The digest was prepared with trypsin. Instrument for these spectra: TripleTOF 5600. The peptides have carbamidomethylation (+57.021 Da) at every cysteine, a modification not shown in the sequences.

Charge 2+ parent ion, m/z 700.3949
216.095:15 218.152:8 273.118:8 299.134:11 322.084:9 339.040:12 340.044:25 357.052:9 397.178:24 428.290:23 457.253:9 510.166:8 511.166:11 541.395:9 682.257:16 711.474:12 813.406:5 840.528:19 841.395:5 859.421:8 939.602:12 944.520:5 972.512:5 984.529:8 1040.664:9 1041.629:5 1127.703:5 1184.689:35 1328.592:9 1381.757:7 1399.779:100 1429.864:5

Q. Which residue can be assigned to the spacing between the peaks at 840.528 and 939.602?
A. A gap of 99.074 fits valine (V), residue mass 99.068.

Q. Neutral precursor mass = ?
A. Subtract 1.00728 from the m/z and multiply the result by 2: 1398.775 Da.

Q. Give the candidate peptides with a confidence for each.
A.
1. SQGSTVEGILPIAK - 99%

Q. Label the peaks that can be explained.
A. y2+ at 218.152, y4+ at 428.290, y7+ at 711.474, y8+ at 840.528, y9+ at 939.602, y12+ at 1184.689, b2+ at 216.095, b3+ at 273.118, b9+ at 859.421, b10+ at 972.512, b9-H2O+ at 841.395